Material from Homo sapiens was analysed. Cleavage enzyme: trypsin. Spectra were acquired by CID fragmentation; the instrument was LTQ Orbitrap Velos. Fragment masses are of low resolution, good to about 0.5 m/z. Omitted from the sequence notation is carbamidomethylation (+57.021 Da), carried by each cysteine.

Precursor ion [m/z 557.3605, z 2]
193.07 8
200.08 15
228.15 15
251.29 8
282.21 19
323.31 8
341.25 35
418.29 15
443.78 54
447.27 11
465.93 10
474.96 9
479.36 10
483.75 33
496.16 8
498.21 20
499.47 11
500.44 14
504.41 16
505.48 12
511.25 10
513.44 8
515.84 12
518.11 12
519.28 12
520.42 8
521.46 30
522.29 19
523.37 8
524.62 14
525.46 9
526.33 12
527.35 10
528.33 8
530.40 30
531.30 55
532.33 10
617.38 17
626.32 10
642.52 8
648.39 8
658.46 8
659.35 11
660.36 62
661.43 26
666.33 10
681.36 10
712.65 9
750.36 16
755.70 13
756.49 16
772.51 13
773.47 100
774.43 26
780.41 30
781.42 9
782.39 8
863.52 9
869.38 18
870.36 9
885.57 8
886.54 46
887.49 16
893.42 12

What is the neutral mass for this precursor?
That works out to 1112.706 Da: (m/z − 1.00728) × 2.

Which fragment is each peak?
- 773.47: y6
- 660.36: y5
- 531.30: y4
- 443.78: y7^2+
- 886.54: y7
- 341.25: b3
- 661.43: y5 M+1
- 774.43: y6 M+1
- 282.21: y2
- 756.49: y6-17
- 887.49: y7 M+1
- 228.15: b2
- 200.08: a2
- 418.29: y3
- 500.44: y8^2+
- 532.33: y4 M+1
- 513.44: y4-18

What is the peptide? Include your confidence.
NLILELK[+8.0142]PR[+10.0083]
Estimated confidence: near certain

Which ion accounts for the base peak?
The annotation at m/z 773.47 is y6, which stands for the last 6 residues (LELKPR), charge 1+.

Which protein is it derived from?
Unconventional myosin-Va (MYO5A, Q9Y4I1), residues 1490 to 1498.

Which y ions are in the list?
y2, y3, y4, y5, y6, y7 and y8.